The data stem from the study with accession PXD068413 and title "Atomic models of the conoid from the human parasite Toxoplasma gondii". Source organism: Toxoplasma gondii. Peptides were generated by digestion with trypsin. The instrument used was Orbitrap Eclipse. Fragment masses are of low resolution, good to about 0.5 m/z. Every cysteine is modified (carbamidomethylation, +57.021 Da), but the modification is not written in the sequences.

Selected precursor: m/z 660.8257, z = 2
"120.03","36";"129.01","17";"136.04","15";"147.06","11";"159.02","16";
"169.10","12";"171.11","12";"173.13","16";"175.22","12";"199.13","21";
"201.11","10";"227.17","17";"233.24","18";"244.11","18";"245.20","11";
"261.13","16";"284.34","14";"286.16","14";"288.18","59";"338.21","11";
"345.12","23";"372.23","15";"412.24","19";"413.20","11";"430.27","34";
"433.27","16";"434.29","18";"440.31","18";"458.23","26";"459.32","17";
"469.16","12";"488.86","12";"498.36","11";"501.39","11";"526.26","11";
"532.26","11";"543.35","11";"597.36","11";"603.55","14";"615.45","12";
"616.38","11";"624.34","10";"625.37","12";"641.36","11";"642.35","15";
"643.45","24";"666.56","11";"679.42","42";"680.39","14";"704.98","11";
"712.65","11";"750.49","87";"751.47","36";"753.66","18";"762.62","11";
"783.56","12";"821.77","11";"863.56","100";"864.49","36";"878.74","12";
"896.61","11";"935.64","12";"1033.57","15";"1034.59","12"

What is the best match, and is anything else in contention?
DGDGLLAFEDLR
Conf.: 99%

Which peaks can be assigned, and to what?
* 120.03 = immonium F
* 173.13 = b2
* 175.22 = y1
* 288.18 = b3 or y2
* 345.12 = b4
* 430.27 = a5
* 440.31 = b5-H2O
* 458.23 = b5
* 488.86 = y8(2+)
* 532.26 = y4
* 543.35 = a6
* 603.55 = y11(2+)
* 624.34 = b7-H2O
* 642.35 = b7
* 679.42 = y5
* 680.39 = y5+i
* 750.49 = y6
* 751.47 = y6+i
* 863.56 = y7
* 864.49 = y7+i
* 1033.57 = y9 or b10

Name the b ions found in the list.
b2, b4, b5 and b7.

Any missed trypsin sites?
Missed cleavages: none.

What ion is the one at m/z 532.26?
Assignment for m/z 532.26: y4, i.e. the last 4 residues (EDLR), charge 1+.

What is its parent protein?
non-specific serine/threonine protein kinase (CDPK6, S8EQY1), residues 941 to 952.